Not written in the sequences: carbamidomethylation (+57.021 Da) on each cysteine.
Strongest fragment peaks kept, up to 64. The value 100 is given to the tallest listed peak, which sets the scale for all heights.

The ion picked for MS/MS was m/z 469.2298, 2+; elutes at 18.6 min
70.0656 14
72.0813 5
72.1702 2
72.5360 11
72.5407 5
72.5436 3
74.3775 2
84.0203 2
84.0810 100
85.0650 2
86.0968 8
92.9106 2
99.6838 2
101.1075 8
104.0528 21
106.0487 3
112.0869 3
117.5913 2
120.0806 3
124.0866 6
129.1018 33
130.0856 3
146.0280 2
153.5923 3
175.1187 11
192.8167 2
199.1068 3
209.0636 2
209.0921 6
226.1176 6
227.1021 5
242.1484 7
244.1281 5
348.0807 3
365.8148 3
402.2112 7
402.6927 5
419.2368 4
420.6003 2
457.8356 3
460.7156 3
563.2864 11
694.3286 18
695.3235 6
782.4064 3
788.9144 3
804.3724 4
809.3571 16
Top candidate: KDMGSPFR [0.99]
Modified residues: none | Monoisotopic mass: 936.4487 Da | Cleavages seen: 5 of 7 | Species: Nitrospira moscoviensis | Stretches of unproven order: G4-S5, P6-F7
Peak labels: immonium K-NH3 = 84.0810; immonium M = 104.0528; y6 = 694.3286; y7 = 809.3571; immonium P = 70.0656; y1 = 175.1187; y5 = 563.2864; a1 = 101.1075; y3-NH3 = 402.2112; b2-H2O = 226.1176; b2-NH3 = 227.1021; b2 = 244.1281; y3 = 419.2368; precursor-NH3(2+) = 460.7156; immonium R-NH3 = 112.0869; immonium F = 120.0806

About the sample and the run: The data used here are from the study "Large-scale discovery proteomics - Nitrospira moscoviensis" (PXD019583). Material from Nitrospira moscoviensis was analysed. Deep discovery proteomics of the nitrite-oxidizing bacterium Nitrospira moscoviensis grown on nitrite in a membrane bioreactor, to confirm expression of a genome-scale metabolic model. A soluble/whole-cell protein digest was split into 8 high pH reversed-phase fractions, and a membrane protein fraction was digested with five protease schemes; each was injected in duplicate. The sample: run type: fraction series; strain: M-1; genome: NZ_CP011801.1; material: cells; medium: NOB mineral salts medium with nitrite; setting: membrane bioreactor, steady state; extract: soluble protein fraction, high pH reversed-phase fractionated; fraction: high pH fraction 4. Digestion of the proteins employed trypsin. The mass spectrometer was Q Exactive.